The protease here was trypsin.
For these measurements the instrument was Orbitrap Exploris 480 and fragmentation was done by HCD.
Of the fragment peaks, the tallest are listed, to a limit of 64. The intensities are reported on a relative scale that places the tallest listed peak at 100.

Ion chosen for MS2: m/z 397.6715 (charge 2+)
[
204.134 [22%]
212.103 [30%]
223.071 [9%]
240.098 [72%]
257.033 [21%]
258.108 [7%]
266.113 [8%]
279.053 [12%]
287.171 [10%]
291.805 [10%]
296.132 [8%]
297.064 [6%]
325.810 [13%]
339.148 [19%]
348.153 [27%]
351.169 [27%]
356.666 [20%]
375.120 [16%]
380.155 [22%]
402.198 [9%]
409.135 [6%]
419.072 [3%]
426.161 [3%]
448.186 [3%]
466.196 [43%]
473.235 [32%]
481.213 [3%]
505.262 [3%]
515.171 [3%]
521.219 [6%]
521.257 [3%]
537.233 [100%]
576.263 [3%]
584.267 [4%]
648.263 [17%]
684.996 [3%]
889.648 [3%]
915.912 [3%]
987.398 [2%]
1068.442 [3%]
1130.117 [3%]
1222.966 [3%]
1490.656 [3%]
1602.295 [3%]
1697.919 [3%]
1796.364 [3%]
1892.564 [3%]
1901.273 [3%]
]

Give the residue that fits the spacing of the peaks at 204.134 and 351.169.
That is a gap of 147.035, so it matches methionine (M) with oxidation (residue mass 147.035).

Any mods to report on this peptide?
Yes, report oxidation on M5.

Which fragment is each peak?
  204.134 y2 +GK
  351.169 y3 +M(ox)
  466.196 y4 +D
  537.233 y5 +A
  258.108 b2 +EQ
  287.171 y3-CH4SO
  402.198 y4-CH4SO
  448.186 y4-H2O
  473.235 y5-CH4SO
  648.263 y6-NH3
  240.098 b2-H2O
  426.161 b4-H2O

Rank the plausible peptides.
#1 EQADM(ox)GK [99%]